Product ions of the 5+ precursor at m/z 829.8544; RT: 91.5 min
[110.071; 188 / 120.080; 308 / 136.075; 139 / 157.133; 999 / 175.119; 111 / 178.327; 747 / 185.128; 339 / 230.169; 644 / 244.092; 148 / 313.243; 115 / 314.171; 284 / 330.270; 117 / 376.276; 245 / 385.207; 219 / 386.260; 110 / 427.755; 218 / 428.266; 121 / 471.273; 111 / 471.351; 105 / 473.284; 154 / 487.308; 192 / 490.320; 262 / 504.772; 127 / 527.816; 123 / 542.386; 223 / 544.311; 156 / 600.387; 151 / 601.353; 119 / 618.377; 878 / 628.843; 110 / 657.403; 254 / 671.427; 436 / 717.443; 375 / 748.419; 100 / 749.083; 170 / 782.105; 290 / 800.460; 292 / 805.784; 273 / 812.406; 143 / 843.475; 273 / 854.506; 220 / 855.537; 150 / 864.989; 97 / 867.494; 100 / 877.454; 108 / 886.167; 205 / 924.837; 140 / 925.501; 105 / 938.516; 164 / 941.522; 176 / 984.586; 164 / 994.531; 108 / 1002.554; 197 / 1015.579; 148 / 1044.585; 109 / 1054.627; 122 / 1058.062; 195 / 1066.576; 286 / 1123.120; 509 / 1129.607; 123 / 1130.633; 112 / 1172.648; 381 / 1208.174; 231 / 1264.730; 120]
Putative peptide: AIEALK[+229.1629]EFNEDGALAVLQQFK[+229.1629]DSDLSHVQNK[+229.1629]
Match confidence: 0.99
Modifications: a TMT 6/10/11-plex tag on K6, a TMT 6/10/11-plex tag on K21 and a TMT 6/10/11-plex tag on K31 | Calculated mass: 4144.2413 Da | Explained intensity: 76% | Bonds covered: 22 of 30 | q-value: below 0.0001 | From protein: Heterogeneous nuclear ribonucleoprotein Q (SYNCRIP, O60506) | Species: Homo sapiens
Interpreted peaks:
110.071 immonium H
120.080 immonium F
157.133 a2
185.128 b2
230.169 intact tag
244.092 int. NE
314.171 b3
376.276 y1
385.207 b4
427.755 y5^2
471.273 y6^2
471.351 int. LK[+229.1629]
473.284 y2-NH3
487.308 int. K[+229.1629]E
490.320 y2
527.816 y7^2
542.386 int. ALK[+229.1629]
600.387 int. LK[+229.1629]E
601.353 y3-NH3
618.377 y3
628.843 y9^2
671.427 int. EALK[+229.1629]
717.443 y4
748.419 int. K[+229.1629]EFN
749.083 y15^3
782.105 y16^3
805.784 y17^3
843.475 y18^3
854.506 y5
855.537 b6
864.989 y11^2
886.167 y20^3
938.516 y12^2
941.522 y6
984.586 b7
1002.554 y13^2
1054.627 y7
1058.062 y14-NH3^2
1066.576 y14^2
1123.120 y15^2
1172.648 y16^2
1208.174 y17^2
1264.730 y18^2

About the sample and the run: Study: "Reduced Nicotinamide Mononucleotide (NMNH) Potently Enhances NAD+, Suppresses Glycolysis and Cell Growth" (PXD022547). The sample material stems from Homo sapiens. The sample: material: cultured cells. Protease for the digest: trypsin. The measurements used Orbitrap Fusion Lumos as the mass spectrometer and HCD for fragmentation.